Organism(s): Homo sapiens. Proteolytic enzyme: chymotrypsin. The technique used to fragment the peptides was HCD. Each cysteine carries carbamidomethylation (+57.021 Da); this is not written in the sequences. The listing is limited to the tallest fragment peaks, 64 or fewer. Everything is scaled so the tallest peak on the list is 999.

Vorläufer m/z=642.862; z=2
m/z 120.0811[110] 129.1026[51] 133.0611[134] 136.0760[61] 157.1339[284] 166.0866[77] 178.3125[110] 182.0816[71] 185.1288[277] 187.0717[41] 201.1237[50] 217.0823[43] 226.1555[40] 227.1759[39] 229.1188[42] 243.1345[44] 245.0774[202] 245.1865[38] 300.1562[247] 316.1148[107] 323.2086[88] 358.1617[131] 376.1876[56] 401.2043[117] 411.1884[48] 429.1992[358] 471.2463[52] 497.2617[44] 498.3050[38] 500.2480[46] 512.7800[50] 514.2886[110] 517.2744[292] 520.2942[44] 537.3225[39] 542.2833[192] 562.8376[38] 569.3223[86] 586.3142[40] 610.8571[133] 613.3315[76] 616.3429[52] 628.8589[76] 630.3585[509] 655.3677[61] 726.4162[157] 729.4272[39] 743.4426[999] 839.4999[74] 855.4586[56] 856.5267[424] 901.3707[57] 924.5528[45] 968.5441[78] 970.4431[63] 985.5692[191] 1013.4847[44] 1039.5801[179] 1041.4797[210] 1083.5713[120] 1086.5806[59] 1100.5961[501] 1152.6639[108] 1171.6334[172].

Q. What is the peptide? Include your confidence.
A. LADEIIIRDLN (prob. 99%)

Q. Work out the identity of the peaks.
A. {"y1": 133.0611, "a2": 157.1339, "b2": 185.1288, "AD internal": 187.0717, "DE-CO internal": 217.0823, "II internal": 227.1759, "y2-NH3": 229.1188, "EI internal": 243.1345, "DE internal": 245.0774, "b3": 300.1562, "ADE internal": 316.1148, "DEI internal": 358.1617, "a4": 401.2043, "b4-H2O": 411.1884, "b4": 429.1992, "DEII internal": 471.2463, "IIRD internal": 498.3050, "y4-NH3": 500.2480, "a5": 514.2886, "y4": 517.2744, "b9^2+": 520.2942, "b5": 542.2833, "y5-NH3": 613.3315, "y5": 630.3585, "b6": 655.3677, "y6-NH3": 726.4162, "y6": 743.4426, "y7-NH3": 839.4999, "y7": 856.5267, "b8": 924.5528, "y8-NH3": 968.5441, "y8": 985.5692, "b9": 1039.5801, "y9-NH3": 1083.5713, "y9": 1100.5961, "b10": 1152.6639, "y10": 1171.6334}

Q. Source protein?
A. Uromodulin (UMOD, P07911), residues 408 to 418.

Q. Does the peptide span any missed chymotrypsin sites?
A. Cleavage was missed after L1 and L10, for a total of 2.